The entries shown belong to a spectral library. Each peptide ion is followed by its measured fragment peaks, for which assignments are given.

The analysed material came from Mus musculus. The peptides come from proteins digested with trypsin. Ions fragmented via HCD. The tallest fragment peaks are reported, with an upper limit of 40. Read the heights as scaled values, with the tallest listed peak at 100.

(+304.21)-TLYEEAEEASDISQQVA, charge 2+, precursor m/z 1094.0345
183.113(14)
201.087(19)
201.123(11)
216.098(44)
228.134(12)
240.098(12)
257.124(15)
259.092(24)
299.171(17) [y3-H2O]
327.129(16)
330.129(16) [int. EEA]
344.156(32) [int. SQQ]
406.262(21) [b1]
443.224(14) [int. SQQV]
470.752(15)
506.270(24)
519.346(30) [b2]
570.790(20)
571.292(22)
635.312(13)
635.813(18)
671.332(17)
682.409(40) [b3]
811.451(53) [b4]
940.494(66) [b5]
1000.477(12)
1011.530(56) [b6]
1140.573(51) [b7]
1141.576(55) [b7 M+1]
1269.618(40) [b8]
1270.621(56) [b8 M+1]
1340.655(33) [b9]
1341.656(42) [b9 M+1]
1428.693(15)
1525.701(15)
1542.716(45) [b11]
1543.718(100)
1655.793(17) [b12]
1656.801(39)
1743.835(11)
Reliability: almost certain

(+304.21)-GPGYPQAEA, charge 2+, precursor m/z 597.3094
136.076(8) [Imm-Y]
155.081(2) [int. PG]
173.092(4)
198.124(4) [int. PQ-CO]
201.087(19) [y2-H2O]
219.097(1) [y2]
226.118(37) [int. PQ]
252.134(1)
280.129(1)
290.134(1) [y3]
297.156(13) [int. PQA]
340.190(1)
362.235(7) [b1]
388.717(2)
397.230(1)
398.203(2)
409.171(3)
426.198(8) [int. PQAE]
452.746(1)
480.208(1)
488.265(3)
498.219(2) [y5-NH3]
515.246(9) [y5]
516.310(17) [b3]
651.378(33) [a4]
678.371(1)
679.372(100) [b4]
793.452(1)
876.489(2) [a6]
904.484(11) [b6]
947.525(1) [a7]
975.521(4) [b7]
Reliability: almost certain

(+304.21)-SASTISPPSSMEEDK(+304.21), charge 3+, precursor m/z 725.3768
157.097(8) [int. SP-CO]
185.092(6) [int. SP]
282.145(7) [int. SPP]
333.156(5)
351.166(11)
369.177(5) [int. SPPS]
392.247(6) [b1]
406.262(5)
449.304(10)
451.320(28) [y1]
463.284(6) [b2]
550.316(10) [b3]
566.347(26) [y2]
574.352(10)
613.799(8) [y8^2+]
623.369(5) [a4]
629.260(10) [int. PPSSME]
633.353(15) [b4-H2O]
651.364(36) [b4]
653.320(10) [y9-H2O^2+]
662.325(100) [y9^2+]
695.390(28) [y3]
705.841(5) [y10^2+]
736.453(7) [a5]
746.437(13) [b5-H2O]
758.302(6)
764.447(39) [b5]
793.474(9)
794.476(13)
823.485(8) [a6]
824.432(29) [y4]
833.469(30) [b6-H2O]
850.477(7)
851.479(100) [b6]
873.330(8)
955.473(12) [y5]
1042.504(12) [y6]
1129.537(9) [y7]
1226.590(25) [y8]
1323.644(12) [y9]
Reliability: almost certain